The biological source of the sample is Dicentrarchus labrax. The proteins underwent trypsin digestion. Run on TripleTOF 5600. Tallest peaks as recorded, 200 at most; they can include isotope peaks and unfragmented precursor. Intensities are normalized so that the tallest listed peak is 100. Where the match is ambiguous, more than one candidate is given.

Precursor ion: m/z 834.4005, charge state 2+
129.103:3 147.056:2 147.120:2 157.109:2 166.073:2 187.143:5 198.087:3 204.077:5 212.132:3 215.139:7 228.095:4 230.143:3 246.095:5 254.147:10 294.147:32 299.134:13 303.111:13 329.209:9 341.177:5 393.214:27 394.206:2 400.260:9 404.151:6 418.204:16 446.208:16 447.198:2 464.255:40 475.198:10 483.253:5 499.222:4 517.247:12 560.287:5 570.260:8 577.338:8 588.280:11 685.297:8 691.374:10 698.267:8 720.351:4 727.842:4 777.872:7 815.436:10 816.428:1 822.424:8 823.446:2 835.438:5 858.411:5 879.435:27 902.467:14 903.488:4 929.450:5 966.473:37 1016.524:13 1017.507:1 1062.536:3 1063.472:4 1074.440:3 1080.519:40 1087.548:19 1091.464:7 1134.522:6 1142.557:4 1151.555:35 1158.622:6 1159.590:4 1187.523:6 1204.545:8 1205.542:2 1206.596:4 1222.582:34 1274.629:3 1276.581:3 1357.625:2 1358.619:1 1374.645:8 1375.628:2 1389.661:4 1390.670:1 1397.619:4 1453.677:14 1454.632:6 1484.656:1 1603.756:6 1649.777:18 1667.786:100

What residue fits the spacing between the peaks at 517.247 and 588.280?
Subtraction gives 71.033, which matches the residue mass of alanine (A) (71.037).

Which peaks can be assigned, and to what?
294.147 = y2 +M(ox)K, 393.214 = y3 +V, 464.255 = y4 +A, 577.338 = y5 +I, 691.374 = y6 +N, 822.424 = y7 +M, 879.435 = y8 +G, 966.473 = y9 +S, 1080.519 = y10 +N, 1151.555 = y11 +A, 1222.582 = y12 +A, 1453.677 = y14 +GC(pam), 215.139 = b2 +IT, 446.208 = b4 +GC(pam), 517.247 = b5 +A, 588.280 = b6 +A, 1091.464 = b11, 1204.545 = b12 +I, 1374.645 = b14 +AV, 129.103 = y1-H2O, 1016.524 = y10-CH4SO, 1134.522 = y11-NH3, 1389.661 = y14-CH4SO, 254.147 = b3-H2O, 570.260 = b6-H2O, 685.297 = b7-NH3, 1074.440 = b11-NH3, 1187.523 = b12-NH3, 1357.625 = b14-NH3, 187.143 = a2, 560.287 = a6, 1063.472 = a11, 1667.786 = prec, 303.111 = internal GC(pam)A, 1205.542 = b12 iso1, 1358.619 = b14-NH3 iso1, 1390.670 = y14-CH4SO iso1

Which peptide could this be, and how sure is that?
ITGC(pam)AANSGMNIAVM(ox)K
Conf.: 99%